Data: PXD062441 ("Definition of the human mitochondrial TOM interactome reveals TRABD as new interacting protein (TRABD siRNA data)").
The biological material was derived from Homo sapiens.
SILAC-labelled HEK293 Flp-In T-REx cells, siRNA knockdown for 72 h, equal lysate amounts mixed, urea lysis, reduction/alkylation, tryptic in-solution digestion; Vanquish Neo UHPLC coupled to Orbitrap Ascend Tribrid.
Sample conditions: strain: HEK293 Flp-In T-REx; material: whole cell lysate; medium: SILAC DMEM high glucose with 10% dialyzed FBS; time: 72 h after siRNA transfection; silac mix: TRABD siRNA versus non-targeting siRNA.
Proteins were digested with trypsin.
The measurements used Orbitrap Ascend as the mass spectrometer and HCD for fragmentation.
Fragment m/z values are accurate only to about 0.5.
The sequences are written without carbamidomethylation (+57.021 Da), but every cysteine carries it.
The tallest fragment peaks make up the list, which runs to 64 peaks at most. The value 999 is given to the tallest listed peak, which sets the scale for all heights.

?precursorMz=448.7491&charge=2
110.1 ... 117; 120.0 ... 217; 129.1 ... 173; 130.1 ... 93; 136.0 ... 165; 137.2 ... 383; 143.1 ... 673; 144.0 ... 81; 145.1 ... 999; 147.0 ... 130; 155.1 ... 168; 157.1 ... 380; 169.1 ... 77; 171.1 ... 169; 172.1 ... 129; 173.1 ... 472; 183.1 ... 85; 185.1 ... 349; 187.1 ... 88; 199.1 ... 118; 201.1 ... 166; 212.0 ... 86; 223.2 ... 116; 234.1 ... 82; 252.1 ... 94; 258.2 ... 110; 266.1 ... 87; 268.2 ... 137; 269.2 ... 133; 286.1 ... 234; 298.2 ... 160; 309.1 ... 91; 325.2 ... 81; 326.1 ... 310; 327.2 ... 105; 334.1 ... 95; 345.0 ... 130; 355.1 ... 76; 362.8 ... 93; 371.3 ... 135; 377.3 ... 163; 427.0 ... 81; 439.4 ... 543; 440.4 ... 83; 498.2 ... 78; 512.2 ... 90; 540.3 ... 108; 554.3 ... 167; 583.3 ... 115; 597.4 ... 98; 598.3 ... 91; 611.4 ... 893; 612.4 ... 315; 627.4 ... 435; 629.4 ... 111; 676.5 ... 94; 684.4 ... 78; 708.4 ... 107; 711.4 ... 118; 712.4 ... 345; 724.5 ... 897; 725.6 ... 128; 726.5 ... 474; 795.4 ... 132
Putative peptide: TALGDIGNK(+8)
Estimated probability: 99%
Modified residues: a heavy SILAC label on K9
Molecular formula: C31[13C]6H65N9[15N]2O14
Theoretical neutral mass: 895.4854 Da
Matched intensity: 46%
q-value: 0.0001
Source protein: G2/mitotic-specific cyclin-B1 (CCNB1, P14635)
Neutral mass: 895.484 Da
Ions assigned: a(2) (145.1); y(7) (724.5); y(6) (611.4); y(4) (439.4); b(2) (173.1); y(1)-H2O (137.2); y(6) isotope (612.4); y(3) (326.1); b(3) (286.1); y(1) or b(2)-H2O (155.1); y(5) (554.3); b(3)-H2O (268.2); y(8) (795.4); y(7) isotope (725.6); a(3) (258.2); y(7)²⁺ (362.8); y(4) isotope (440.4); b(4)-H2O (325.2)